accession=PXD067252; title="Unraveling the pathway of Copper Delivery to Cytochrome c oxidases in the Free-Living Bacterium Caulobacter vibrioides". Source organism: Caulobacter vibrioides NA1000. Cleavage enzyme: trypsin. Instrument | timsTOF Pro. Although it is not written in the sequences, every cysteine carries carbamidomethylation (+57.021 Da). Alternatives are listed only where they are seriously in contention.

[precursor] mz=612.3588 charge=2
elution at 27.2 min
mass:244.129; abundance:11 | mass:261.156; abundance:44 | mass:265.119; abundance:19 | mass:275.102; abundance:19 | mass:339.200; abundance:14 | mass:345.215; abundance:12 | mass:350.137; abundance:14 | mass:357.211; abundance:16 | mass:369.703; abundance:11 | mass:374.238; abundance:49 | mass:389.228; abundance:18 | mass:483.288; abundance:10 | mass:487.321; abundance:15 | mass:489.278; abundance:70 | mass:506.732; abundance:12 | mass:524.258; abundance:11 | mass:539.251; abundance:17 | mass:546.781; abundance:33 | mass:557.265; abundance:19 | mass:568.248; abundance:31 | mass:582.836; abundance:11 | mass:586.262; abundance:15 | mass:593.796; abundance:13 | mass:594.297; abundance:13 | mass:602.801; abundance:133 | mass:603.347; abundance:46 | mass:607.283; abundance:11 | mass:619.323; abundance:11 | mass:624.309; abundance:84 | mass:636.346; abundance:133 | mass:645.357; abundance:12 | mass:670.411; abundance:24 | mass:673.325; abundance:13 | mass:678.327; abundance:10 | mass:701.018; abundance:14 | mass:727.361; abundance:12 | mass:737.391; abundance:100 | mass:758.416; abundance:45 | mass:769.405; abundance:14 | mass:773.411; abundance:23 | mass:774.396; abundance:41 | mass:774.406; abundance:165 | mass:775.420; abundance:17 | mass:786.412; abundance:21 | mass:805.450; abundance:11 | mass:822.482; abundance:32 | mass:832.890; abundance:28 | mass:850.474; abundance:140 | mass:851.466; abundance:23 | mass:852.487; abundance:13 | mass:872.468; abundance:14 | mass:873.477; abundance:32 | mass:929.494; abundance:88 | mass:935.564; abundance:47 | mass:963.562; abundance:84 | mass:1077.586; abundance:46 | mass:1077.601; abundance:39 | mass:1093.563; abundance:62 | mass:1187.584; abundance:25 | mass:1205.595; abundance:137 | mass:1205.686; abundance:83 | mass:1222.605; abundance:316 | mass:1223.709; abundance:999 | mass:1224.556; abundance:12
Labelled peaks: 1223.709 is precursor; 850.474 is b8; 737.391 is b7; 624.309 is b6; 963.562 is b9; 374.238 is y3; 935.564 is a9; 603.347 is precursor-H2O^2; 261.156 is y2; 1077.601 is b10; 822.482 is a8; 357.211 is y3-NH3; 487.321 is y4; 607.283 is b6-NH3; 244.129 is y2-NH3
What it could be: {"RPAPSDLILNK": 0.99}
Modified residues: none | Share of listed intensity explained: 47% | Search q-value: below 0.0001 | Species: Caulobacter vibrioides | Order not fixed by the main ion series: R1-D6
Probably mixed in: EYGVHFTVNR [z=2] - 489.278 is y4; 586.262 is b5; 636.346 is y5; 872.468 is y7; 929.494 is y8